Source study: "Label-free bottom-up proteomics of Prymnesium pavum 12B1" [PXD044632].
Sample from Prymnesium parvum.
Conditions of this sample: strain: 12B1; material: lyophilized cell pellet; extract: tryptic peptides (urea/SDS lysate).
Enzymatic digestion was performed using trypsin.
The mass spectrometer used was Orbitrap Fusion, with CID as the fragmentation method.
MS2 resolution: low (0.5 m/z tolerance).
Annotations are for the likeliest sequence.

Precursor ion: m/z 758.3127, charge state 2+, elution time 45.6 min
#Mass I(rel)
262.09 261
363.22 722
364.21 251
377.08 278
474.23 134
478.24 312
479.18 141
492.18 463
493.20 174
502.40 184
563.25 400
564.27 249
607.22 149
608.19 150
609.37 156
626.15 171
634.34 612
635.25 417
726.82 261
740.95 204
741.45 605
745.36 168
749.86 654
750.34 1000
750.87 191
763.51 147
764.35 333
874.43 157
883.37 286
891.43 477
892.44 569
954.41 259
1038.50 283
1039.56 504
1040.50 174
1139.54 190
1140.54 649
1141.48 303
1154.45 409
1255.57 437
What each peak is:
363.22: y3
492.18: y4
563.25: y5
634.34: y6
763.51: y7
891.43: y8
1038.50: y9
1139.54: y10
262.09: b2
377.08: b3
478.24: b4
474.23: y4-H2O
745.36: y7-H2O
874.43: y8-NH3
607.22: b5-H2O
608.19: b5-NH3
364.21: y3 iso1
493.20: y4 iso1
Best hit: M(ox)NDTFQEAAESEK, probability 99%
PTMs: oxidation on M1
Molecular formula: C61H94N16O27S
Matched intensity: 40%
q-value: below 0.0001
Protein match: Uncharacterized protein (AB1Y20_022712, A0AB34JH07)
Protein's organism: Prymnesium parvum
Neutral mass: 1514.611 Da